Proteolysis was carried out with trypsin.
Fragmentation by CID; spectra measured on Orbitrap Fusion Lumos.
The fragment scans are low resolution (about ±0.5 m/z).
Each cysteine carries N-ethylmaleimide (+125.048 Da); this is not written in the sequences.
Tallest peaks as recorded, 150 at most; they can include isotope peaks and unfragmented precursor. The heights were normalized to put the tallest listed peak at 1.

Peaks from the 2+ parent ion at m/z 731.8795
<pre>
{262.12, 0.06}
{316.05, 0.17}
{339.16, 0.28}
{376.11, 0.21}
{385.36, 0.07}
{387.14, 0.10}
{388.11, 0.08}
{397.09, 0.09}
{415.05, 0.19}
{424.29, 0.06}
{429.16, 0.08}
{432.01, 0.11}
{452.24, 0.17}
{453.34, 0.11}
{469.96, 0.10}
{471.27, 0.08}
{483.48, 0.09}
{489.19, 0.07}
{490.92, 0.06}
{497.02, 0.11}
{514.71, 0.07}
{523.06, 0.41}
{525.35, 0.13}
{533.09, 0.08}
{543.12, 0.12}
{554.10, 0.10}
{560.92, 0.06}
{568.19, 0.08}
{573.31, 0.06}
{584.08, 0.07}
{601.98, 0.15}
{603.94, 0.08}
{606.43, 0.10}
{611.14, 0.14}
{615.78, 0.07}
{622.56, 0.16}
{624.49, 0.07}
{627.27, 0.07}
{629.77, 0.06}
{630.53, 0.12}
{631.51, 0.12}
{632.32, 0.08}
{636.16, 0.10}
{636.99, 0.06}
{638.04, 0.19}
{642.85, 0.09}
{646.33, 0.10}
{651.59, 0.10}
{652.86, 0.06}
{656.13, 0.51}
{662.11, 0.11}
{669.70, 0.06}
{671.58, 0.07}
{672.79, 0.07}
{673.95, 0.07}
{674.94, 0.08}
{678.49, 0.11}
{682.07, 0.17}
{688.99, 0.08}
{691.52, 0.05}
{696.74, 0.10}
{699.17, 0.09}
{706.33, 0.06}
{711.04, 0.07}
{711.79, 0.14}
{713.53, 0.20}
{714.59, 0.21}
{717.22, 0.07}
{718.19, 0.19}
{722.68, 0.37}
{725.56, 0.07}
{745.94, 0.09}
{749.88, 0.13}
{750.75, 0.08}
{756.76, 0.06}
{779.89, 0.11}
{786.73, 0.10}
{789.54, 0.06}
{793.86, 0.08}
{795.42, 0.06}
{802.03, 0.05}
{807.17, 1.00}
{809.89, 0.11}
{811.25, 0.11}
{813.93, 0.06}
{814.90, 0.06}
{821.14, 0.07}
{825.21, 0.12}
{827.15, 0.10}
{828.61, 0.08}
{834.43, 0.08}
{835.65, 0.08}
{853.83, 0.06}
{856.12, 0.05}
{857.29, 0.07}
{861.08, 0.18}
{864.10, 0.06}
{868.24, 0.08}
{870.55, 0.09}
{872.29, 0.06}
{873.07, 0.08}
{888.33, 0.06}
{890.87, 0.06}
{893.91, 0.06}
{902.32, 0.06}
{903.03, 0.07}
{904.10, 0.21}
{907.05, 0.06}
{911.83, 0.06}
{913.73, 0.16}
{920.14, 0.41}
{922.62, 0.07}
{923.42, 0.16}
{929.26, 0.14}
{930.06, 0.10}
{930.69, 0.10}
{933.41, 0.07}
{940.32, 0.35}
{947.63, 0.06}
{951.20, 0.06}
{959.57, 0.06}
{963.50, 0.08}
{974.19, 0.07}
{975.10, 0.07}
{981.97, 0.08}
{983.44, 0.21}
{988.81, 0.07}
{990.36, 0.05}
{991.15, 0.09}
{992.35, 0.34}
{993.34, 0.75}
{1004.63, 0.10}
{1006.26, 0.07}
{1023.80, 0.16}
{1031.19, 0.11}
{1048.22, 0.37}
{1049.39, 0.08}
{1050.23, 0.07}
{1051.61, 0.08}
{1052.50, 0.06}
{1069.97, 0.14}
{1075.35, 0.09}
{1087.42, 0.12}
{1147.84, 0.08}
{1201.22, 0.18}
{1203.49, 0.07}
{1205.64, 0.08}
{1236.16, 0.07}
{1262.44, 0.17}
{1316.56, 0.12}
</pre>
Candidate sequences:
* SIDVQLGNIFNDK [confident, 99%]
Error: -1.3 ppm | Matched intensity: 28% | Backbone bonds with an ion: 10 of 12 | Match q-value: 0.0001 | Measured neutral mass: 1461.744 Da | Order taken from the database: S1-I2, G7-N8
Peak labels: 262.12 [y2 +DK] | 376.11 [y3 +N] | 523.06 [y4 +F] | 636.16 [y5 +I] | 807.17 [y7 +GN] | 920.14 [y8 +L] | 1048.22 [y9 +Q] | 1262.44 [y11 +DV] | 316.05 [b3 +SID] | 415.05 [b4 +V] | 543.12 [b5 +Q] | 656.13 [b6 +L] | 827.15 [b8 +GN] | 940.32 [b9 +I] | 1087.42 [b10 +F] | 1316.56 [b12 +ND] | 902.32 [y8-H2O] | 397.09 [b4-H2O] | 387.14 [a4] | 722.68 [precursor-H2O++] | 1049.39 [y9 M+1]